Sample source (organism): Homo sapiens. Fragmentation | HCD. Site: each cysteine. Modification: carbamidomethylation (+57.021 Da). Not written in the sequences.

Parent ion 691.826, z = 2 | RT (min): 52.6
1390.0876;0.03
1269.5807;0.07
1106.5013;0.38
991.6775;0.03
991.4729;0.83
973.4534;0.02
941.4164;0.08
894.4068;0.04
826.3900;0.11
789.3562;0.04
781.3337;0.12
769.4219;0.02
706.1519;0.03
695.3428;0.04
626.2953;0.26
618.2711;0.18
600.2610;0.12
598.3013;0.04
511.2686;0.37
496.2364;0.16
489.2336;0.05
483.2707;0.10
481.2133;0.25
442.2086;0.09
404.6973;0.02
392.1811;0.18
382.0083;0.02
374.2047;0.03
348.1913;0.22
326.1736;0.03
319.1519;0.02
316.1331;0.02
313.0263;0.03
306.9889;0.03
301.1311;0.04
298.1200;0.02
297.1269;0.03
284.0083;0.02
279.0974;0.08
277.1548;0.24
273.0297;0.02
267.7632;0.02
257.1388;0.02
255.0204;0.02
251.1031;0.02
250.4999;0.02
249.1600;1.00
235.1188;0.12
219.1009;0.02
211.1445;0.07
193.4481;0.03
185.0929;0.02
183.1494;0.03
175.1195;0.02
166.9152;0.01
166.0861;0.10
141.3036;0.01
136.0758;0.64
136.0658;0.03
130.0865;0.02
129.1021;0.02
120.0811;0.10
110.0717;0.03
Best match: LYDPLYHPSMF
Conf.: 99%
Calculated mass: 1381.6377 Da
Matched intensity: 77%
Backbone bonds with an ion: 8 of 10
Protein match: Kallikrein-4 (KLK4, Q9Y5K2)
Protein positions: 181-191
Species: Homo sapiens
Order taken from the database: L1-Y2, P8-S9
Ion assignments: 166.09 y1, 297.13 y2, 481.21 y4, 618.27 y5, 781.33 y6, 894.41 y7, 991.47 y8, 496.24 y8++, 1106.50 y9, 277.15 b2, 392.18 b3, 489.23 b4, 600.26 y5-H2O, 973.45 y8-H2O, 249.16 a2, 183.15 PL-CO internal, 185.09 PS internal, 211.14 PL internal, 235.12 HP internal, 251.10 YD-CO internal, 279.10 YD internal, 298.12 PSM-H2O internal, 301.13 YH internal, 316.13 PSM internal, 326.17 DPL internal, 374.20 PLY internal, 511.27 PLYH internal, 110.07 immonium H, 120.08 immonium F, 136.08 immonium Y